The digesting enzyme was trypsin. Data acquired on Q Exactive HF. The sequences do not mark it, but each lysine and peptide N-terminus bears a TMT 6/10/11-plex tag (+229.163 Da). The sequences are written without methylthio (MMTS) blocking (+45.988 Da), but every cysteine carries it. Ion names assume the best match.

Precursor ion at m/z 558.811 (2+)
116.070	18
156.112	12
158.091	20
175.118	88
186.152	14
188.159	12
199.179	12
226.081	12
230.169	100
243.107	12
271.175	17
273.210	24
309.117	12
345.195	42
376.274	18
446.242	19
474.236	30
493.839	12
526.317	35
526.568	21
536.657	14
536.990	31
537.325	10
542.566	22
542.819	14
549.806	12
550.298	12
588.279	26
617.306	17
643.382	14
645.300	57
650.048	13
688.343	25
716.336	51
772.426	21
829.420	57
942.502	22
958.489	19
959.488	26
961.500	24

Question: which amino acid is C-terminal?
Arginine, i.e. R.

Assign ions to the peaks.
- 175.118: y1
- 643.382: y6
- 772.426: y7
- 345.195: b1
- 474.236: b2
- 588.279: b3
- 645.300: b4
- 716.336: b5
- 829.420: b6
- 942.502: b7
- 158.091: y1-NH3
- 271.175: y2-NH3
- 446.242: a2
- 617.306: a4
- 688.343: a5
- 549.806: p-H2O(2+)
- 550.298: p-NH3(2+)
- 243.107: NGA internal
- 230.169: cleaved tag

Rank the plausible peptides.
{"DENGALIR": "very strong, 99%"}